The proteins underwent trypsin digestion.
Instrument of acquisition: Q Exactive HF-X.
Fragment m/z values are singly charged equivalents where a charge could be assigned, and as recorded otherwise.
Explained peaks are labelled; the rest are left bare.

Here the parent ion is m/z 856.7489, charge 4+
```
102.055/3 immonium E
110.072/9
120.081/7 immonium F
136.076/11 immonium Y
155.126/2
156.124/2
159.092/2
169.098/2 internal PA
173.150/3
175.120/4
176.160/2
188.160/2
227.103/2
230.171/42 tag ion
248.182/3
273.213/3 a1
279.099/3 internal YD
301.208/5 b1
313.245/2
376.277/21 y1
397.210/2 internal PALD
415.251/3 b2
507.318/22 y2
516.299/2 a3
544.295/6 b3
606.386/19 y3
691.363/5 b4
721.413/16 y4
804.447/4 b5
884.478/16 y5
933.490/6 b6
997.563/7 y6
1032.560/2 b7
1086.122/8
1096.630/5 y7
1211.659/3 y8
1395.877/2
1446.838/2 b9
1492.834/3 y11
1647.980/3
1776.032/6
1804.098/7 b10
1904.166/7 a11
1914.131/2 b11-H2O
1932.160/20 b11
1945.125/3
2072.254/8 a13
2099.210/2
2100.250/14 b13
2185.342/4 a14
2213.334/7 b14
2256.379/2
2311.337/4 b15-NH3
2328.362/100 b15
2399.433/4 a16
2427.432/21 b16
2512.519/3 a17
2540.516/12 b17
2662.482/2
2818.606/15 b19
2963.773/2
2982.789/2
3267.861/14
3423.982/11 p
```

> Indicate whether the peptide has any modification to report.
Yes, namely a TMT 6/10/11-plex tag on the N-terminus, a TMT 6/10/11-plex tag on K9, a TMT 6/10/11-plex tag on K10 and a TMT 6/10/11-plex tag on K22.

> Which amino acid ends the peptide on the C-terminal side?
Lysine, i.e. K.

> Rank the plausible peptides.
[+229.1629]-ANEFLEVGK[+229.1629]K[+229.1629]QPALDVLYDVMK[+229.1629]
Certainty: very strong, 99%
Runners-up: none